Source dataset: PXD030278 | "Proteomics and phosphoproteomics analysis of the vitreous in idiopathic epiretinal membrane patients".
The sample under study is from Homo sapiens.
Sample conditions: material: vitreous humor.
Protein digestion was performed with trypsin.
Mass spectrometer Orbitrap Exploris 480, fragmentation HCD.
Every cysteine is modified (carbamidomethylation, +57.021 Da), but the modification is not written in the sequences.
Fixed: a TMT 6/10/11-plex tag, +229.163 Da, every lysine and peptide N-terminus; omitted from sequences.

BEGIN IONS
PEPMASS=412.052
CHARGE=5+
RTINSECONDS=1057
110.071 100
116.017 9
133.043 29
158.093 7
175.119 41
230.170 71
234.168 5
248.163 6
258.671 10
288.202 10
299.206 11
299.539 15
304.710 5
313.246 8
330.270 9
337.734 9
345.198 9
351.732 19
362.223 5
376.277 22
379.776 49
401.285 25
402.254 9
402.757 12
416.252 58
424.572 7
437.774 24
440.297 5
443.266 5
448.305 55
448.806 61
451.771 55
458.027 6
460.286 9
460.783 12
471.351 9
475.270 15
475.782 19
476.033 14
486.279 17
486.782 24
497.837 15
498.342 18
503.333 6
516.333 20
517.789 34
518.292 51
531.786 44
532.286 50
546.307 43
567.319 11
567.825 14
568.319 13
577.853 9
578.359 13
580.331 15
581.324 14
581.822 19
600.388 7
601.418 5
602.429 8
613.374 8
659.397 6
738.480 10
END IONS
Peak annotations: 110.07 [immonium H], 133.04 [immonium C(cam)], 158.09 [y1-NH3], 175.12 [y1], 230.17 [intact tag], 288.20 [y2], 299.21 [y5³⁺], 345.20 [b1], 351.73 [b2²⁺], 379.78 [y4²⁺], 401.29 [y3], 416.25 [b3²⁺], 448.31 [y5²⁺], 448.81 [y5²⁺ M+1], 451.77 [b4²⁺], 471.35 [KI internal], 497.84 [y6²⁺], 498.34 [y6²⁺ M+1], 531.79 [b5²⁺], 532.29 [b5²⁺ M+1], 577.85 [y7²⁺], 581.32 [b6²⁺], 581.82 [b6²⁺ M+1], 613.37 [y8²⁺]
Suggested sequence: DKEACVHKILR (firm)
Formula: C82[13C]12H161N22[15N]3O23S | Explained intensity: 59% | Bond coverage: 10 of 10 | Protein's organism: Homo sapiens | Measured neutral mass: 2055.224 Da | Residues whose order the peaks leave open: none